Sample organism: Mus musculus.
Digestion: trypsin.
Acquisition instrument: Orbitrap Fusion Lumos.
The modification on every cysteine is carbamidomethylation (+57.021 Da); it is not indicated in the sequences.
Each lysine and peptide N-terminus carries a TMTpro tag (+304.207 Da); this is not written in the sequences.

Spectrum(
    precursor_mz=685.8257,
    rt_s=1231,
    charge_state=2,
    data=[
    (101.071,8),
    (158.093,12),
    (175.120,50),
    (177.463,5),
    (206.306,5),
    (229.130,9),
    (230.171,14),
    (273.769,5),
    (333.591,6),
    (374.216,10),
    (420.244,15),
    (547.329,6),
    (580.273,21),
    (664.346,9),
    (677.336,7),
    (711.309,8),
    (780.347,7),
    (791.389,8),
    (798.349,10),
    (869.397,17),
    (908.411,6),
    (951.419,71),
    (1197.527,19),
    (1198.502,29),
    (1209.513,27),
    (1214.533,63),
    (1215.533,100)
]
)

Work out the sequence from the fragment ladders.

In neutral form, the 2+ precursor at m/z 685.8257 has a mass of 1369.637 Da.

Starting from water plus a proton (19.018), the y series reads from the C-terminus:
y1 175.120: +156.102 = R
y3 374.216: +199.096 = a gap (could be A + Q, in either order)
y ion 791.389: +417.173 = a stretch that the mass alone does not identify
y ion 951.419: +160.030 = C(+57.02)
What remains between the final y ion and the whole peptide (MH+)? 419.23 = D with the terminal +304.21

Take a proton (1.007) as the start and read the b series from the N-terminus:
b1 420.244: +419.237 = D with the terminal +304.21
b2 580.273: +160.029 = C(+57.02)
b3 711.309: +131.036 = M
b4 798.349: +87.040 = S
b5 869.397: +71.048 = A

Given the precursor mass, the b ion at 869.397 and the y ion at 374.216 break bonds that are 128.04 apart: Q

Result: DCMSAQ(199.096 Da)R, incomplete where a mass is shown.

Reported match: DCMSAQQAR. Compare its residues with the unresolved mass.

QA accounts for the 199.096 gap (calc. 199.096).
The whole peptide comes to 1369.640 Da, against 1369.637 measured.

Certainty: 90%
Assignments: 951.419 y8, 175.120 y1, 580.273 b2, 869.397 b5, 420.244 b1, 158.093 y1-NH3, 798.349 b4, 374.216 y3, 229.130 y2-NH3, 791.389 y7, 101.071 imm. Q, 711.309 b3, 780.347 b4-H2O